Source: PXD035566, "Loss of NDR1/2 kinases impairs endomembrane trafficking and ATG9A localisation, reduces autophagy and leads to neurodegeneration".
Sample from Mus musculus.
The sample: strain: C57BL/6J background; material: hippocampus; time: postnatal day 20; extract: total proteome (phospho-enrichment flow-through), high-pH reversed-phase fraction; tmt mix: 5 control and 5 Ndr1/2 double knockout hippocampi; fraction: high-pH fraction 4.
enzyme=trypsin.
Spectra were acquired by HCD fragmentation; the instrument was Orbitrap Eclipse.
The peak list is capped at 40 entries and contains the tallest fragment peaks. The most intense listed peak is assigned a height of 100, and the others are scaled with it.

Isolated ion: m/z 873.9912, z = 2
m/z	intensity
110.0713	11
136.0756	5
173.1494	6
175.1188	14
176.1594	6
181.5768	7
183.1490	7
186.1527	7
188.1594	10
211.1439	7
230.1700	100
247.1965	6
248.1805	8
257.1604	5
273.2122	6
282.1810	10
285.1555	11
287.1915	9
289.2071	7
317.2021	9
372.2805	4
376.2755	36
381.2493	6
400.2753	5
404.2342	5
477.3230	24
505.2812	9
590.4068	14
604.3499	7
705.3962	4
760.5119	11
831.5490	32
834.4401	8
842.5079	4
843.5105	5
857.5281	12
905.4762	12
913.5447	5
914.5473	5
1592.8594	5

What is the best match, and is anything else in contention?
[TMT6plex]-SSTVTEAPIAVVTSR
How sure: 0.99

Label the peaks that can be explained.
175.1188 y1
230.1700 whole tag
289.2071 a1
317.2021 b1
404.2342 b2
505.2812 b3
604.3499 b4
705.3962 b5
834.4401 b6
842.5079 y8
843.5105 y8 isotope
905.4762 b7
913.5447 y9
914.5473 y9 isotope

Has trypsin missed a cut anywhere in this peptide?
It has none.

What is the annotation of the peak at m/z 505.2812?
m/z 505.2812, ion b3, the first 3 residues (SST), charge 1+.